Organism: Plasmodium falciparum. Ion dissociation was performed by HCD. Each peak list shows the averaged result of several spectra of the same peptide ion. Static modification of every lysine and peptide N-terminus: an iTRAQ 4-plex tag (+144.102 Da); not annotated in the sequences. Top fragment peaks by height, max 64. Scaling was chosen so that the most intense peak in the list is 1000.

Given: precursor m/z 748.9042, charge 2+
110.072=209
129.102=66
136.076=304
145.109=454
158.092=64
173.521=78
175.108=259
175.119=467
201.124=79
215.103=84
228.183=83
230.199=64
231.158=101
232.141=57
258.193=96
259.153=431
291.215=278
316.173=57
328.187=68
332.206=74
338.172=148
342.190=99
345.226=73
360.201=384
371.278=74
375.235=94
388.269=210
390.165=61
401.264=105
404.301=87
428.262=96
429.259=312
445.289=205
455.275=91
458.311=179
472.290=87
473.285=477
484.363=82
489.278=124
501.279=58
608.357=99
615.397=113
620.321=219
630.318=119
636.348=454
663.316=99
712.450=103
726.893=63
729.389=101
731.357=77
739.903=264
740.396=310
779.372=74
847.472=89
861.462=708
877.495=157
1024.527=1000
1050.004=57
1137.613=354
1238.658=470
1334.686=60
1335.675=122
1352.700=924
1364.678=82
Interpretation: NTLYLQMNSLR - 99%
Modified residues: only the fixed ones | Explained intensity: 60% | Bonds covered: 8 of 10 | Order not fixed by the main ion series: L5-Q6, S9-L10
Matched peaks:
Imm-Y 136.076
tag ion 145.109
y1-NH3 158.092
y1 175.119
int SL 201.124
a1 231.158
b1 259.153
a2 332.206
b2-H2O 342.190
b2 360.201
y3 375.235
a3 445.289
b3-H2O 455.275
b3 473.285
y4 489.278
a4 608.357
y5 620.321
b4 636.348
y6-NH3 731.357
prec-H2O++ 739.903
prec-NH3++ 740.396
y7 861.462
b6 877.495
y8 1024.527
y9 1137.613
y10 1238.658